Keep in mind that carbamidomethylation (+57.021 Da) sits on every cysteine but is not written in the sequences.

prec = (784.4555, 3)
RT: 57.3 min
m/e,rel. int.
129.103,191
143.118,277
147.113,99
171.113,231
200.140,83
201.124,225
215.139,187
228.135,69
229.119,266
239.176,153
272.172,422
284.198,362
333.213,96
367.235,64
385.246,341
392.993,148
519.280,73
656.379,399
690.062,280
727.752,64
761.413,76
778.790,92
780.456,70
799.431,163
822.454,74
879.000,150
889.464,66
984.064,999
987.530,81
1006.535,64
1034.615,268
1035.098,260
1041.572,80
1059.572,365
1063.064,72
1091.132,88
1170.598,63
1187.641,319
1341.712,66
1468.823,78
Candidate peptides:
1) GLLTPIIKDAAAKGIQEIADSVK (high, 99%)
PTMs: none
Elemental formula: C105H183N27O33
Calculated monoisotopic mass: 2350.3472 Da
Precursor error: -1.1 ppm
Share of listed intensity explained: 57%
Backbone bonds with an ion: 11 of 22
From protein: Pyruvate dehydrogenase protein X component, mitochondrial (PDHX, O00330)
Location: 372-394
Observed mass: 2350.345 Da
Fragment ions:
129.10 y(1)-H2O
143.12 a(2)
147.11 y(1)
171.11 b(2)
200.14 int. AK
215.14 int. LT
284.20 b(3)
333.21 y(3)
367.24 b(4)-H2O
385.25 b(4)
519.28 y(5)
690.06 y(20)+++
727.75 y(21)+++
761.41 y(7)
778.79 prec-NH3+++
822.45 y(16)++
879.00 y(17)++
889.46 y(8)
984.06 y(19)++
1059.57 y(10)
1091.13 y(21)++

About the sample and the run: Biological source: Homo sapiens. Protein cleavage by trypsin. Fragmented by HCD.